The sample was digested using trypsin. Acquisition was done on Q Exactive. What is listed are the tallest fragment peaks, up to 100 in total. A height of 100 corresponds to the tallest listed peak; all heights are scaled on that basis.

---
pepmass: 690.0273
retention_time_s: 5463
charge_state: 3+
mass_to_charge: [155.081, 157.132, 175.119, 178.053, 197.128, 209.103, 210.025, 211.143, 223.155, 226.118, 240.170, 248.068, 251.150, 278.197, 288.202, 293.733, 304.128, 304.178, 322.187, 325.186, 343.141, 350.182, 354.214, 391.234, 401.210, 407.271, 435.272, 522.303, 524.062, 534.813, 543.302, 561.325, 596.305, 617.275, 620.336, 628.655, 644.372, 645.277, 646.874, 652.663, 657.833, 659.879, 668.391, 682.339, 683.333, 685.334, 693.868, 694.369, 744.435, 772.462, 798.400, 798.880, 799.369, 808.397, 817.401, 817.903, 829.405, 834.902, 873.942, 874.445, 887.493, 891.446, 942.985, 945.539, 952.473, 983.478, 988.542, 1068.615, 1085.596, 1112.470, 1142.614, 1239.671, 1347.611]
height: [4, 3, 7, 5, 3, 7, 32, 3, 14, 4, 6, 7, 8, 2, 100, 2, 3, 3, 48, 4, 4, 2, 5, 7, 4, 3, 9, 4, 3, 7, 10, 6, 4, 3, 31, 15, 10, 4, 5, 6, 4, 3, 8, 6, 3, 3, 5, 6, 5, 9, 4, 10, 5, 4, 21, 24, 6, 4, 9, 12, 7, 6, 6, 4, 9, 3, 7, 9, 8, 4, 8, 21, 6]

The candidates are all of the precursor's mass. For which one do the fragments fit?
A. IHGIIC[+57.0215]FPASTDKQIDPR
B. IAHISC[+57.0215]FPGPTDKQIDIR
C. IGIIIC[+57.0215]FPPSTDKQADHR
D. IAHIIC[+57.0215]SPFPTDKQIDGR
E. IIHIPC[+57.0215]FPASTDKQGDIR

B

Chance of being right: 0.99
Marked peaks:
155.081 → internal-PG
157.132 → a2
175.119 → y1
209.103 → internal-AH
223.155 → internal-HI-CO
248.068 → internal-SC[+57.0215]
251.150 → internal-HI
288.202 → y2
304.178 → b3-H2O
322.187 → b3
435.272 → b4
522.303 → b5
543.302 → y9++
596.305 → internal-PGPTDK
620.336 → y11++
628.655 → y16+++
644.372 → y5
682.339 → b6
693.868 → y12++
694.369 → y12++ 13C
772.462 → y6
808.397 → y14-H2O++
817.401 → y14++
817.903 → y14++ 13C
829.405 → b7
873.942 → y15++
874.445 → y15++ 13C
887.493 → y7
983.478 → b9
988.542 → y8
1085.596 → y9
1142.614 → y10
1239.671 → y11